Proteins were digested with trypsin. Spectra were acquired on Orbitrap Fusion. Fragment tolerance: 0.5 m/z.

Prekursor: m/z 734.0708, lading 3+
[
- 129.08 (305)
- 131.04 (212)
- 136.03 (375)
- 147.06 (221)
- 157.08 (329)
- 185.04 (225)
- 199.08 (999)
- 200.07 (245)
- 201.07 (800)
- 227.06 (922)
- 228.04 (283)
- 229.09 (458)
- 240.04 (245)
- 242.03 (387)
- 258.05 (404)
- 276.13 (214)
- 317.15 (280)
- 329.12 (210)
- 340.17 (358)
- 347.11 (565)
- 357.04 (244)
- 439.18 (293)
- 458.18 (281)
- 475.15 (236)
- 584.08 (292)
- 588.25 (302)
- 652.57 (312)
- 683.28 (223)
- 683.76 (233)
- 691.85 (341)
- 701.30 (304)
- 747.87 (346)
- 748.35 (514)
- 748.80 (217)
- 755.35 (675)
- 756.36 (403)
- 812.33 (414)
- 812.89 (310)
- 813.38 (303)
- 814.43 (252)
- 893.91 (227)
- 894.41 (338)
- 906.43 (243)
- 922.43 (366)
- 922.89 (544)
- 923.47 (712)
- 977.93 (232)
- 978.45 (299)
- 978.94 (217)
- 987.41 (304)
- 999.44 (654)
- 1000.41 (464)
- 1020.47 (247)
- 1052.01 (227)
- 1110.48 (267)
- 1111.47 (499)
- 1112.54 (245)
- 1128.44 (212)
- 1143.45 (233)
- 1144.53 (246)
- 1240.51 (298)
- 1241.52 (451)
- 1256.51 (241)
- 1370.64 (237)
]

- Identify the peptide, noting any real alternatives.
  VEQGYEINRPSLLLLQAEK, secure, 99%

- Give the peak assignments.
  201.07 a2; 347.11 y3; 922.89 y16++; 748.35 y13++; 1111.47 y10; 229.09 b2; 812.33 y14++; 136.03 Y immonium; 691.85 y12++; 894.41 y15++; 129.08 y1-H2O; 701.30 y6; 588.25 y5; 458.18 y4-NH3; 1112.54 y10 iso1; 357.04 b3; 475.15 y4; 683.28 y6-H2O; 147.06 y1; 276.13 y2; 329.12 a3 or y3-H2O

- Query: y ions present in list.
  y1, y2, y3, y4, y5, y6, y10, y12, y13, y14, y15 and y16.

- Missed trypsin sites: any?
  There are none.

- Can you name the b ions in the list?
  b2 and b3.